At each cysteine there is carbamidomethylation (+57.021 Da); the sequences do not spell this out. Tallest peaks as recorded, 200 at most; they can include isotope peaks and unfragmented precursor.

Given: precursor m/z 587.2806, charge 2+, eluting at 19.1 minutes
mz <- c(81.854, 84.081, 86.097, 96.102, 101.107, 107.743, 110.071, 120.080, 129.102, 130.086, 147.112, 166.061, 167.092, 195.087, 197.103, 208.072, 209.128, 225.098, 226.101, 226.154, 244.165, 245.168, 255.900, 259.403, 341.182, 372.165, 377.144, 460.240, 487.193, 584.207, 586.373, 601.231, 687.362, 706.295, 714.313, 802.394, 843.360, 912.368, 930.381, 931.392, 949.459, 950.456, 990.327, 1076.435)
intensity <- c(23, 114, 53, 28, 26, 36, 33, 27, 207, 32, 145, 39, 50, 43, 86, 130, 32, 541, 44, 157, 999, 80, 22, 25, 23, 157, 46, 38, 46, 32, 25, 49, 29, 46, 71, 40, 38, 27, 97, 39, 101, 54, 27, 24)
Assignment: SHFDNLTDPK [near certain, 99%]
Modified residues: none
Elemental formula: C51H76N14O18
Calculated monoisotopic mass: 1172.5462 Da
Precursor error: +0.4 ppm
Observed mass: 1172.547 Da
Order taken from the database: S1-H2, T7-D8
Ions assigned: y2 at 244.165; b2 at 225.098; y1-H2O at 129.102; b3 at 372.165; y2-H2O at 226.154; y1 at 147.112; imm(K-NH3) at 84.081; y8 at 949.459; b8 at 930.381; a2 at 197.103; y2 isotope at 245.168; b6 at 714.313; y8 isotope at 950.456; imm(L/I) at 86.097; b5 at 601.231; b4 at 487.193; int. FDN at 377.144; b2 isotope at 226.101; y7 at 802.394; b8 isotope at 931.392; y4 at 460.240; imm(H) at 110.071; b5-NH3 at 584.207; y1-NH3 at 130.086; y6 at 687.362; b8-H2O at 912.368; imm(F) at 120.080; imm(K) at 101.107; y3-H2O at 341.182

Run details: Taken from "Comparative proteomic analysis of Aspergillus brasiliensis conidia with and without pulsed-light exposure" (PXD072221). Sample: Aspergillus brasiliensis CBS 101740. Protein cleavage by trypsin. The spectra were recorded on Q Exactive HF.